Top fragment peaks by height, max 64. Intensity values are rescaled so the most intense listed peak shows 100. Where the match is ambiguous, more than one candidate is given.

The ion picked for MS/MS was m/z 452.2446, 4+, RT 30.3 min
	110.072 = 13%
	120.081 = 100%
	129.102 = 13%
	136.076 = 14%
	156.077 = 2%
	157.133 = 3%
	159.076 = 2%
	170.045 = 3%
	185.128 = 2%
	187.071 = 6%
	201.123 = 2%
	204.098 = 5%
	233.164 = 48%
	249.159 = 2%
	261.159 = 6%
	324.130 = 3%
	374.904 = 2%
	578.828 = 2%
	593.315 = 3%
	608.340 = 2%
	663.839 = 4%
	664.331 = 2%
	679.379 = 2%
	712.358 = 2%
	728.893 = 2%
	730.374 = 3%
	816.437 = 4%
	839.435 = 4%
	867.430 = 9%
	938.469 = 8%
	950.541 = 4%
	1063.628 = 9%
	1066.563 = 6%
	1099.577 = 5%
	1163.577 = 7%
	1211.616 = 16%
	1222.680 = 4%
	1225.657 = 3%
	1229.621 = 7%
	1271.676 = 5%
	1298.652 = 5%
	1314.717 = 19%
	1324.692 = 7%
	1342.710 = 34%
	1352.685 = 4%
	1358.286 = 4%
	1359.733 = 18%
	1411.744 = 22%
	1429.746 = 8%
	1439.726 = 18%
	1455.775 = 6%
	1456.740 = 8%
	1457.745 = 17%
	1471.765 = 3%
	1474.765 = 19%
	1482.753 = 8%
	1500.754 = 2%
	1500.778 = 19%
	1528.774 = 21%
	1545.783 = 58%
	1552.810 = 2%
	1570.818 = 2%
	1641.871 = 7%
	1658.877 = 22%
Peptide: FIADHIRHHAKYLNA (confidence 99%)
Modifications: none | Calculated mass: 1804.9485 Da | Protein: S-formylglutathione hydrolase (Esd, Q9R0P3) | Location: 268-282 | Protein's organism: Mus musculus | Measured neutral mass: 1804.949 Da | Residues whose order the peaks leave open: I6-H8, K11-L13, N14-A15
Fragment annotation:
110.072,imm H
120.081,imm F
136.076,imm Y
157.133,int. IA-CO
185.128,int. IA
187.071,y2-NH3
204.098,y2
233.164,a2
261.159,b2
324.130,int. ADH
608.340,y5
679.379,y6
816.437,y7
1222.680,y10
1342.710,y11-NH3
1359.733,y11
1457.745,y12-NH3
1471.765,b12-H2O
1474.765,y12
1528.774,y13-NH3
1641.871,y14-NH3
1658.877,y14

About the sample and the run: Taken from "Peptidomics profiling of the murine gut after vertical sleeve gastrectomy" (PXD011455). Organism of origin: Mus musculus. Conditions of this sample: extract: 80% acetonitrile supernatant, HLB solid phase extraction, reduced and alkylated peptides. The peptides were analyzed without enzymatic digestion. Instrument: Q Exactive.